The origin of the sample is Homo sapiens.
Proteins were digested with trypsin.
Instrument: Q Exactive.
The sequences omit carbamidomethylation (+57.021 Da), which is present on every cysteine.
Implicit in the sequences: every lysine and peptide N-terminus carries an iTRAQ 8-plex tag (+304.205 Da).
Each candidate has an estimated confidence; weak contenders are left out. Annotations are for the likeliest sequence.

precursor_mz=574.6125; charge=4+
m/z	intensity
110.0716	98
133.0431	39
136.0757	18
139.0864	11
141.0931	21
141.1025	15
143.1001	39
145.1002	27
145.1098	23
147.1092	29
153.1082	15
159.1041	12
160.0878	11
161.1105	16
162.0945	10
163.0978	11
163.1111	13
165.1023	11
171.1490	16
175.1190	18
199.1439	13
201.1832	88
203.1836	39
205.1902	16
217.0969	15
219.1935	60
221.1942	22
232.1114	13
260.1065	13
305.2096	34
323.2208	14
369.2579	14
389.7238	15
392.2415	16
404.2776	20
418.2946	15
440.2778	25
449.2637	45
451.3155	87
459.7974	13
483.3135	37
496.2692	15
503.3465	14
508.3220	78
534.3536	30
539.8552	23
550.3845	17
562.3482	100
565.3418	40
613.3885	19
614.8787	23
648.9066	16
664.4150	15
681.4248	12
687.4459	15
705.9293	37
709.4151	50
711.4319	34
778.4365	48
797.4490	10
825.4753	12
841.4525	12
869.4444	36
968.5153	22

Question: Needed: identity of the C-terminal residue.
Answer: K (lysine).

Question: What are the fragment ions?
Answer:
y1 +K	451.32
y2 +V	550.38
y3 +H	687.45
b1^2 +K	369.26
b3^2 +LD	483.31
b4^2 +L	539.86
b5^2 +F	613.39
b6^2 +A	648.91
b7^2 +N	705.93
imm H	110.07
tag ion	305.21

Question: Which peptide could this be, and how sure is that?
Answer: KLDLFANVVHVK
Confidence in the match: 99%

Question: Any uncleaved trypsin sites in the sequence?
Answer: Cleavage did not occur after K1; the total is 1.

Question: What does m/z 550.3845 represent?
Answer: You are looking at y2 at m/z 550.3845, which corresponds to the last 2 residues (VK), charge 1+.

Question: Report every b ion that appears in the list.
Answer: b1, b3, b4, b5, b6 and b7.